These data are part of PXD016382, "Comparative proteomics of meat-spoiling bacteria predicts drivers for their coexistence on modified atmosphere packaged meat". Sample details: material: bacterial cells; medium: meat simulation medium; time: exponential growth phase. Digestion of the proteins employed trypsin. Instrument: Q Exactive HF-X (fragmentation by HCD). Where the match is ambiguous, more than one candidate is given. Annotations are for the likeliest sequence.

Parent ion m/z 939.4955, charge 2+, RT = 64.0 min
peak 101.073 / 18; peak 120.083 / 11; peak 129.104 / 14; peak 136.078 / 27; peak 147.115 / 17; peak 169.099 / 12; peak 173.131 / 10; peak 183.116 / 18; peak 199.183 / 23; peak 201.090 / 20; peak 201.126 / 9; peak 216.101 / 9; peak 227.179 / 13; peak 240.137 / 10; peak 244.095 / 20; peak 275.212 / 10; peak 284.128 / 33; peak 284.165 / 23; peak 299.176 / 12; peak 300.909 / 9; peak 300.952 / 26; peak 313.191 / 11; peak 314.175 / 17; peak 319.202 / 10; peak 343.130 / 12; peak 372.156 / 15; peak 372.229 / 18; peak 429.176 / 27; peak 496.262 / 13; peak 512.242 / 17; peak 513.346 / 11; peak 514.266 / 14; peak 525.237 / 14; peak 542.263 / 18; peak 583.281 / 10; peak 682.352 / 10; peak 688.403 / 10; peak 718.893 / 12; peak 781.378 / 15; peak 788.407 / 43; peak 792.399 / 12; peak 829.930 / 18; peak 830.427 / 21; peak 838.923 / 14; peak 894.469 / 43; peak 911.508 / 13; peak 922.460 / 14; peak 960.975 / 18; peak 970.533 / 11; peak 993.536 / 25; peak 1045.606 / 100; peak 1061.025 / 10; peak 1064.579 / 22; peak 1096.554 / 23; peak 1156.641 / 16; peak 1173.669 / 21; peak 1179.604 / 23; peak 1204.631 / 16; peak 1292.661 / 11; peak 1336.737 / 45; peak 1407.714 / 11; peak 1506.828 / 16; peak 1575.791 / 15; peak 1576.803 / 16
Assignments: 147.115 y(1)+ +K; 688.403 y(6)+; 1045.606 y(9)+ +PFI; 1173.669 y(10)+ +Q; 1336.737 y(11)+ +Y; 1506.828 y(13)+ +GL; 244.095 b(2)+ +NE; 372.156 b(3)+ +Q; 429.176 b(4)+ +G; 542.263 b(5)+ +L; 129.104 y(1)-H2O+; 201.126 y(2)-NH3+; 1156.641 y(10)-NH3+; 525.237 b(5)-NH3+; 216.101 a(2)+; 514.266 a(5)+; 299.176 int QGL; 101.073 imm Q; 120.083 imm F; 136.078 imm Y
Suggested sequence: NEQGLYQPFIDELLAK
Confidence: 0.90
Next best: none close
Molecular formula: C86H132N20O27
Calculated mass: 1876.9571 Da
Precursor mass error: +10.3 ppm
Share of listed intensity explained: 37%
Cleavages seen: 8 of 15
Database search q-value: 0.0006